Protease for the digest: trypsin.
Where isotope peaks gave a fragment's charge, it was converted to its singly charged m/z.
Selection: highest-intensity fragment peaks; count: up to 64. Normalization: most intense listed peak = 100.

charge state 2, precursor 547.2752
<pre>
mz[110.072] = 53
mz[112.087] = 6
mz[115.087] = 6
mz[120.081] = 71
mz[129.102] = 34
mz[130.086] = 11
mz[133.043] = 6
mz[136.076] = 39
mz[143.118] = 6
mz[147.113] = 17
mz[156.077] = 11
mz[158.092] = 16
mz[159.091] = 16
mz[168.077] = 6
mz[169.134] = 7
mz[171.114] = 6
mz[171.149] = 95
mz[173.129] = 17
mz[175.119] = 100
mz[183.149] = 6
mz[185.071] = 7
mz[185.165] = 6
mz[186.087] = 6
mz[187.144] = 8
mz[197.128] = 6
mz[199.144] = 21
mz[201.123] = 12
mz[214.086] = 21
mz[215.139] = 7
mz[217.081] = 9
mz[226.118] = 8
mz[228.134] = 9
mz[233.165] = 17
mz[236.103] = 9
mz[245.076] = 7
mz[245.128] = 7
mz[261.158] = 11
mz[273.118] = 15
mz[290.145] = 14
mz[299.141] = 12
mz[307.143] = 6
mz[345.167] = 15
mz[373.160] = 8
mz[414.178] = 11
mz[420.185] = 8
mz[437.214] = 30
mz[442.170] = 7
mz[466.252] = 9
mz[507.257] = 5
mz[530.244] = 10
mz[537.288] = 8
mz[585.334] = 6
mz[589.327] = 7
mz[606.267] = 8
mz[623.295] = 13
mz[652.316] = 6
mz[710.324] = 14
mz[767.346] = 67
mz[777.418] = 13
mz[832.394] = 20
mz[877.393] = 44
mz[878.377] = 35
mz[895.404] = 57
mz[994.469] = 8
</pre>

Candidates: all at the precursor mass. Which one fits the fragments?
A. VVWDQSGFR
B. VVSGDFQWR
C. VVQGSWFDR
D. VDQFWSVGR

Select C (VVQGSWFDR). Matched b and y ions per candidate: 4 for A, 4 for B, 9 for C and 2 for D.

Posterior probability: 0.99
Explained peaks:
175.119,y1
171.149,a2
120.081,Imm-F
767.346,y6
895.404,y7
877.393,y7-18
878.377,y7-17
437.214,y3
199.144,b2
159.091,Imm-W
158.092,y1-17
273.118,y2-17
710.324,y5
290.145,y2
623.295,y4
228.134,VQ internal
606.267,y4-17
420.185,y3-17
994.469,y8
186.087,QG internal
112.087,Imm-R-17